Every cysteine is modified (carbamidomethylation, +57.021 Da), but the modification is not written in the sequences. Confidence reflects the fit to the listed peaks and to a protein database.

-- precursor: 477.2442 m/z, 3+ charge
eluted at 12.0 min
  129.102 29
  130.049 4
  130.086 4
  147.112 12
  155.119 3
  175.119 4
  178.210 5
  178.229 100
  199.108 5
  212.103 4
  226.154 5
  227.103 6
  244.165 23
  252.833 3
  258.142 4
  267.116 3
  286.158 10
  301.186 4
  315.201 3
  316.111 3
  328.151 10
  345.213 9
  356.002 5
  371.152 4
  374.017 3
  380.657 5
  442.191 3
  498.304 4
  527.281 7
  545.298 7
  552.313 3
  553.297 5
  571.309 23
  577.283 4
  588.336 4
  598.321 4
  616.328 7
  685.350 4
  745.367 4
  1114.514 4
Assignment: KVSETAENPETPK
Confidence: 99%
PTMs: none | Formula: C60H100N16O24 | Monoisotopic mass: 1428.7096 Da | Explained intensity: 47% | Cleavages seen: 7 of 12 | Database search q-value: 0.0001 | Measured neutral mass: 1428.711 Da | Stretches of unproven order: K1-S3, E4-A6, P9-E10
Fragment annotation:
129.102 y1-H2O
571.309 y5
244.165 y2
147.112 y1
286.158 y5++
328.151 int. PET
345.213 y3
527.281 b5-H2O
616.328 b6
553.297 y5-H2O
226.154 y2-H2O
130.086 y1-NH3
745.367 b7
598.321 b6-H2O
685.350 y6
588.336 a6
315.201 b3
442.191 int. NPET

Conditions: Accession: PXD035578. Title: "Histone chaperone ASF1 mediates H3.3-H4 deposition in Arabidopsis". Material from Arabidopsis thaliana was analysed. Recorded for this sample: strain: Col-0; method: IP-MS, 140 min gradient, Orbitrap. Proteolysis: trypsin. Note that fragmentation was by HCD.